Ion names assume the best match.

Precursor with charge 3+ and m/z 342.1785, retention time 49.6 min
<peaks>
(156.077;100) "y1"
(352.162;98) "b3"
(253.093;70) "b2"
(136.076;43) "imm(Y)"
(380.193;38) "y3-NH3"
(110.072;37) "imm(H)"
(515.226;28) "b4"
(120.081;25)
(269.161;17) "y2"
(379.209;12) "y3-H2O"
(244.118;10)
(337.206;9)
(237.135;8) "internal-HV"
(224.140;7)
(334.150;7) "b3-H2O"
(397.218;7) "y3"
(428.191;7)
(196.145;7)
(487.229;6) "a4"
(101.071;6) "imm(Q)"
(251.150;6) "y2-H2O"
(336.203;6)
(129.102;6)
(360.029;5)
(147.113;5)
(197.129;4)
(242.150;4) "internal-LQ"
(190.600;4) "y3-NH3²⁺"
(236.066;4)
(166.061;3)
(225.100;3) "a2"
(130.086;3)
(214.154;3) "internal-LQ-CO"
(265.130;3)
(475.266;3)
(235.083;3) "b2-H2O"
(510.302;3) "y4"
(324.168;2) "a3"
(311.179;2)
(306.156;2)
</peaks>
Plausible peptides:
  DHVYLQLH [0.99]
Molecular formula: C47H69N13O13
Monoisotopic mass: 1023.5138 Da
Precursor mass error: -0.1 ppm
Share of listed intensity explained: 82%
Cleavages seen: 6 of 7
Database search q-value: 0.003
From protein: Succinate dehydrogenase [ubiquinone] flavoprotein subunit, mitochondrial (Sdha, Q8K2B3)
Location: 362-369
Taxon: Mus musculus
Precursor neutral mass: 1023.514 Da

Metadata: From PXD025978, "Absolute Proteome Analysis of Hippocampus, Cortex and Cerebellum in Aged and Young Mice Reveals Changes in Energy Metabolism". Species sampled: Mus musculus. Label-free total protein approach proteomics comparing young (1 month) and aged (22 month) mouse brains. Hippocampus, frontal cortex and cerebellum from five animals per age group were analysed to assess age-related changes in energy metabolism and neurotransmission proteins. Sample details: strain: C57BL/10J; extract: SDS lysate, MED FASP LysC and trypsin digest. Proteolysis was carried out with trypsin. Acquisition: HCD on Q Exactive HF.